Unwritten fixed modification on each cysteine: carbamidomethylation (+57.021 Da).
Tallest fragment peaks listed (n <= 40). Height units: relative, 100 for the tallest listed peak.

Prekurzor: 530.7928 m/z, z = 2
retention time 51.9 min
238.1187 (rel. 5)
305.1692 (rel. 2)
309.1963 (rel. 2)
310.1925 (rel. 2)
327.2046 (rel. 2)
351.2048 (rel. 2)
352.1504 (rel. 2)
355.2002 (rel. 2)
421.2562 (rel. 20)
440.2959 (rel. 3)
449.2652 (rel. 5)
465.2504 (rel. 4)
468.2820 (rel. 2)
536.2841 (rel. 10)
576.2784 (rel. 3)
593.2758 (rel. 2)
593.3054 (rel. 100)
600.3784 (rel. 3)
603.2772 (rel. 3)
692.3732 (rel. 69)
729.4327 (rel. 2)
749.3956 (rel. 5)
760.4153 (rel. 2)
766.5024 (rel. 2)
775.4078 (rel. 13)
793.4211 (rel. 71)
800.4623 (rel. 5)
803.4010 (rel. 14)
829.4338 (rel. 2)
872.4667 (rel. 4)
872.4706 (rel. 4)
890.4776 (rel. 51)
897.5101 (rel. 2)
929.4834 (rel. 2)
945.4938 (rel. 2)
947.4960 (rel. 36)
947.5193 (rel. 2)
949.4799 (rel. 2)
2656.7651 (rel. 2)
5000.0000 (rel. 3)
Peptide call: LGPTVGDVFR
Probability: 0.99
Close rivals: none close
Modifications: none | Elemental formula: C48H77N13O14 | Calculated monoisotopic mass: 1059.5713 Da | Precursor error: -0.2 ppm | Intensity explained: 83% | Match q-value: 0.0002 | Protein match: ATP synthase subunit b (EDS130_LOCUS36949, A0A815M719)
Fragment matches: y3+ = 421.2562, y4+ = 536.2841, y5+ = 593.3054, y6+ = 692.3732, y7+ = 793.4211, y8+ = 890.4776, y9+ = 947.4960, b5+ = 468.2820, y5-NH3+ = 576.2784, y7-H2O+ = 775.4078, y8-H2O+ = 872.4667, y9-H2O+ = 929.4834, y9-H2O++ = 465.2504, b4-H2O+ = 351.2048, int(GPTV) = 355.2002

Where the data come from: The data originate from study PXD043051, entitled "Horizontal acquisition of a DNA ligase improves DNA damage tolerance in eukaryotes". This sample is of Adineta vaga origin. Sample conditions: material: whole animal soluble protein extract. The proteins were cleaved with trypsin. MS instrument: timsTOF Pro.